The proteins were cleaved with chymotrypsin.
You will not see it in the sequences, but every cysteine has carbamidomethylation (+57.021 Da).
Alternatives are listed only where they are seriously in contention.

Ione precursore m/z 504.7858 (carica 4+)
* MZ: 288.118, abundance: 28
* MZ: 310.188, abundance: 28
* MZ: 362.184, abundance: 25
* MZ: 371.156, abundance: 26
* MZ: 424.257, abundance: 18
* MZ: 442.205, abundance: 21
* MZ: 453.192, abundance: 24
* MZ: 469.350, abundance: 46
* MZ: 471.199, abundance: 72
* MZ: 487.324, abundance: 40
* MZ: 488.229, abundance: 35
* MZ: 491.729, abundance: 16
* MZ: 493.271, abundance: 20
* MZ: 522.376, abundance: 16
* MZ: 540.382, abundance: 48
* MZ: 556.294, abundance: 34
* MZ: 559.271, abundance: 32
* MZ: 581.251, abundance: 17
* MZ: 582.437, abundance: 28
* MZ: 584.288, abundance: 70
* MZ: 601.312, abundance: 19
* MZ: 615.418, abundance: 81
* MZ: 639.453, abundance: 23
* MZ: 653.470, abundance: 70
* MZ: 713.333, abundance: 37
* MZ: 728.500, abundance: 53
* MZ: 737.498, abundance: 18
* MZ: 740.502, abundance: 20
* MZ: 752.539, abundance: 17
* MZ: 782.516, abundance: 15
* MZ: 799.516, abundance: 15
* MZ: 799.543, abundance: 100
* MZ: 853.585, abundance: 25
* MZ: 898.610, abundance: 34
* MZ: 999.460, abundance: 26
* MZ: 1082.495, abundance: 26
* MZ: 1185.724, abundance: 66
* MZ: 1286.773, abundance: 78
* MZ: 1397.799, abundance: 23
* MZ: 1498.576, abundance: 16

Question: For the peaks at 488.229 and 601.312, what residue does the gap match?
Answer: The spacing of 113.083 matches leucine or isoleucine (L/I), whose residue mass is 113.084.

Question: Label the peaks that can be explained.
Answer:
m/z 487.324: y4
m/z 615.418: y5
m/z 728.500: y6
m/z 799.543: y7
m/z 898.610: y8
m/z 1185.724: y11
m/z 1286.773: y12
m/z 488.229: b4
m/z 601.312: b5
m/z 782.516: y7-NH3
m/z 1397.799: y13-H2O
m/z 310.188: b3-H2O
m/z 471.199: b4-NH3
m/z 584.288: b5-NH3
m/z 713.333: b6-NH3
m/z 999.460: b9-H2O
m/z 288.118: int. ETG
m/z 469.350: int. IKKV

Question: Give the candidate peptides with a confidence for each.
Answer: {"QAKCLETGETVAIKKVLQ": "near certain"}

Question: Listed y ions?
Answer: y4, y5, y6, y7, y8, y11 and y12.

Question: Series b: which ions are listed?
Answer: b4 and b5.

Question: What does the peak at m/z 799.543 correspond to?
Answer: The signal at m/z 799.543 is annotated y7: the last 7 residues (AIKKVLQ), charge 1+.

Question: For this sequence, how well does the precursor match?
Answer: m/z (calc) = 504.7844; error = +2.8 ppm.